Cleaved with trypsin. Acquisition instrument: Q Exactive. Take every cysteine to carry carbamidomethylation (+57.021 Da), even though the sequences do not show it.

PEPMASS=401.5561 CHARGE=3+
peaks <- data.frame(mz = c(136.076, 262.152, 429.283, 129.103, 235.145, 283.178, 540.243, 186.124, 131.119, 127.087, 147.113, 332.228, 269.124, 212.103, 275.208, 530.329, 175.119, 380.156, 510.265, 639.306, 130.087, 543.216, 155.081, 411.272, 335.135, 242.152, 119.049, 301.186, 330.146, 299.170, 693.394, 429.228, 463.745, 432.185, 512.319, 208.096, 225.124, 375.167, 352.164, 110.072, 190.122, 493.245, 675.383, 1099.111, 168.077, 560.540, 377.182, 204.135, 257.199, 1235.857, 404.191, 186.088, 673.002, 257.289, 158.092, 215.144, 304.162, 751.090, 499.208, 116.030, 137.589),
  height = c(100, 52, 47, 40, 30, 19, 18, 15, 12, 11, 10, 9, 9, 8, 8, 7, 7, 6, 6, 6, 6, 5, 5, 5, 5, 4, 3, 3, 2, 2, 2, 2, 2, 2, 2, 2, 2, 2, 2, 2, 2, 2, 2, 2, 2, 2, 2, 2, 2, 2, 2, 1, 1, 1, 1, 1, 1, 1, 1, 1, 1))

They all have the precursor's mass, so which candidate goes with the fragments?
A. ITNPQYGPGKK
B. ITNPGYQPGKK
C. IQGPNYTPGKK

Answer: C

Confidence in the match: 99%
Matched peaks:
int(GP-CO): 127.087
y1-H2O: 129.103
y1-NH3: 130.087
immonium Y: 136.076
y1: 147.113
int(GP): 155.081
int(QG-CO): 158.092
int(QG): 186.088
int(GK): 186.124
int(PN): 212.103
y4++: 215.144
b2-NH3: 225.124
b2: 242.152
y2-H2O: 257.199
int(GPN): 269.124
y2: 275.208
int(PGK): 283.178
b3: 299.170
y3: 332.228
int(PNY): 375.167
y4-H2O: 411.272
y4: 429.283
int(GPNY): 432.185
b5-NH3: 493.245
b5: 510.265
y5-H2O: 512.319
y5: 530.329
y6-H2O: 675.383
y6: 693.394